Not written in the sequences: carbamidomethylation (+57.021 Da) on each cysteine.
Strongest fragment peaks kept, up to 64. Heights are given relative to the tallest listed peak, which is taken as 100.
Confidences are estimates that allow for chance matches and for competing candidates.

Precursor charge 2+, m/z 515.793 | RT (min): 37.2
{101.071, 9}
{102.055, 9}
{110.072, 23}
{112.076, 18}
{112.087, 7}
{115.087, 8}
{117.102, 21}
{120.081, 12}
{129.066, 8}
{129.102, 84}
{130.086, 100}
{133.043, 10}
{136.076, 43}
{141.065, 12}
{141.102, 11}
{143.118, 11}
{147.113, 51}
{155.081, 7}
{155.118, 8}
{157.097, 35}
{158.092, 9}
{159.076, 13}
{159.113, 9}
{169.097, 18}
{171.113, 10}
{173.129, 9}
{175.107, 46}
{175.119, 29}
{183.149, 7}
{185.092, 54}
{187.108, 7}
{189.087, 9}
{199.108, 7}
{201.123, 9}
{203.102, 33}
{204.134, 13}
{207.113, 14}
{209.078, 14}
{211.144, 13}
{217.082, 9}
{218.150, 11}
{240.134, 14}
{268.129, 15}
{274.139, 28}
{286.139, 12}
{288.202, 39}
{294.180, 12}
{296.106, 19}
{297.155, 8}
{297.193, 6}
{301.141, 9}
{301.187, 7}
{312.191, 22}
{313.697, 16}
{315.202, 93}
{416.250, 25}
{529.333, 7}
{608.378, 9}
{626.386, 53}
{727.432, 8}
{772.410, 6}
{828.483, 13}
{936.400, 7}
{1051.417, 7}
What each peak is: 147.113 = y1 | 218.150 = y2 | 315.202 = y3 | 416.250 = y4 | 529.333 = y5 | 626.386 = y6 | 313.697 = y6^2+ | 727.432 = y7 | 828.483 = y8 | 203.102 = b2 | 129.102 = y1-H2O | 130.086 = y1-NH3 | 201.123 = y2-NH3 | 297.193 = y3-H2O | 608.378 = y6-H2O | 185.092 = b2-H2O | 286.139 = b3-H2O | 175.107 = a2 | 141.102 = PA-CO internal | 169.097 = PA internal | 171.113 = TP-CO internal | 183.149 = PL-CO internal | 199.108 = TP internal | 211.144 = PL internal | 294.180 = TPL-H2O internal | 312.191 = TPL internal
What it could be: {"TTTTPLTPAK": "firm"}
Chemical formula: C45H79N11O16; Calculated mass: 1029.5706 Da; Intensity explained: 58%; Residues the ladder does not order: none

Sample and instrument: The sample material stems from Arabidopsis thaliana. Experimental condition: genotype: FER-GFP transgenic; treatment: FER-GFP pull-down. Digestion enzyme: trypsin. Instrument and fragmentation method: Q Exactive Plus, HCD.